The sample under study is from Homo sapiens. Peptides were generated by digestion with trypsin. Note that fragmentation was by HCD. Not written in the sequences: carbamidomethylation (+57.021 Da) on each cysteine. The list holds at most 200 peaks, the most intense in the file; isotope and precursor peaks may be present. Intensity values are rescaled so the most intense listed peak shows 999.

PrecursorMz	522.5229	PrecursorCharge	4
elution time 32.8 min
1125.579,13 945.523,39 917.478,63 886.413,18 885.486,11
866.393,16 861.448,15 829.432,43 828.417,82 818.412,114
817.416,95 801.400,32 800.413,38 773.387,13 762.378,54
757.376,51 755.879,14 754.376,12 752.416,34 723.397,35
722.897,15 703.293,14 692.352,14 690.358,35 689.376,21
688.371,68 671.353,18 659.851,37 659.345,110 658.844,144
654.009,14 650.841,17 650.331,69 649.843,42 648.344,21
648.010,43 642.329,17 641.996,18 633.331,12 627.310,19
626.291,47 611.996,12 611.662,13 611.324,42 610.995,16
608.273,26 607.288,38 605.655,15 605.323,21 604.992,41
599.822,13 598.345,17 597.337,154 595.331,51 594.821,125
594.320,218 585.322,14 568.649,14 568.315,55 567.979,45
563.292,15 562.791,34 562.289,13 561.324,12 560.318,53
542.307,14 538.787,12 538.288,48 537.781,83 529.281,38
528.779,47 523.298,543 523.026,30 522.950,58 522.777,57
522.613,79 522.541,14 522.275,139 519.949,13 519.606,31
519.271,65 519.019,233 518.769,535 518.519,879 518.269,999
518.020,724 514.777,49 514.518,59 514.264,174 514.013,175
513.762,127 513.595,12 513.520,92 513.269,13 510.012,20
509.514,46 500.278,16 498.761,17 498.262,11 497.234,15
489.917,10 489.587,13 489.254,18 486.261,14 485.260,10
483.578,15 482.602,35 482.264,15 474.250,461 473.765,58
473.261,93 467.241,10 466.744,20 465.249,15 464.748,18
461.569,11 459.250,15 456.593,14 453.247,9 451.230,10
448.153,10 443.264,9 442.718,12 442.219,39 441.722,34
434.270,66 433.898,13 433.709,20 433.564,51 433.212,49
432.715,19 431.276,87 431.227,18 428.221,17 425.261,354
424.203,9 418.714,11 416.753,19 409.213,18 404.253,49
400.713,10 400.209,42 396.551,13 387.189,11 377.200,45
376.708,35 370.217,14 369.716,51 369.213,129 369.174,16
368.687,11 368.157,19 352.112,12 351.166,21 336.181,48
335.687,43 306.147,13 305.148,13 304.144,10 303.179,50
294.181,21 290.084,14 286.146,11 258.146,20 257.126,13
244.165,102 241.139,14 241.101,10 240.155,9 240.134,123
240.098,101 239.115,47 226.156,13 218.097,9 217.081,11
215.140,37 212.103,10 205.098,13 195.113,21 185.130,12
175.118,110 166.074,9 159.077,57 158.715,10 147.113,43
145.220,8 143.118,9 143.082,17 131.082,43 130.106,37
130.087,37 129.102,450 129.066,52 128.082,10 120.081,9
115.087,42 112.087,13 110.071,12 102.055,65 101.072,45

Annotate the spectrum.
a1+ (101.072); imm E (102.055); imm R-NH3 (112.087); y1+ (175.118); b2-H2O+ (239.115); b2-NH3+ (240.098); int(EK-H2O) (240.134); b2-NH3+ iso1 (241.101); int(EK-H2O) iso1 (241.139); b2+ (257.126); int(EK) (258.146); y2-NH3+ (286.146); y2+ (303.179); y5-H2O++ (335.687); y5-NH3++ (336.181); b3-H2O+ (368.157); b6-H2O++ (377.200); int(EKE) (387.189); y9+++ (396.551); y6-H2O++ (400.209); y6-H2O++ iso1 (400.713); y6++ (409.213); y3+ (431.276); b7-H2O++ (441.722); b7-NH3++ (442.219); b7-NH3++ iso1 (442.718); y7-NH3++ (464.748); y7-NH3++ iso1 (465.249); y7++ (473.261); y7++ iso1 (473.765); y11+++ (482.264); b4-NH3+ (497.234); b8-H2O++ (498.262); b8-NH3++ (498.761); b4+ (514.264); precursor-H2O++++ (518.020); precursor-NH3++++ (518.269); precursor-NH3++++ iso1 (518.519); precursor-NH3++++ iso2 (518.769); precursor-NH3++++ iso3 (519.019); y8-H2O++ (528.779); y8-H2O++ iso1 (529.281); y8++ (537.781); y8++ iso1 (538.288); y8++ iso2 (538.787); y4-H2O+ (542.307); y4+ (560.318); y4+ iso1 (561.324); b9-H2O++ (562.791); b9-H2O++ iso1 (563.292); y13+++ (567.979); y13+++ iso1 (568.315); y13+++ iso2 (568.649); y9-H2O++ (585.322); y9++ (594.320); y9++ iso1 (594.821); y14+++ (610.995); b5-NH3+ (626.291); y10-H2O++ (649.843); y10-NH3++ (650.331); y10++ (658.844); y10++ iso1 (659.345); y10++ iso2 (659.851); y5-NH3+ (671.353); y5+ (688.371); y5+ iso1 (689.376); y11++ (722.897); b6-NH3+ (754.376); b12-NH3++ (755.879); y6+ (817.416); y7+ (945.523)

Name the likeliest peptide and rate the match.
QQEKEKELEKEQEKQR
Chance of being right: 99%

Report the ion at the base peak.
The ion observed at m/z 518.269 is precursor-NH3++++. It represents the whole peptide after loss of ammonia.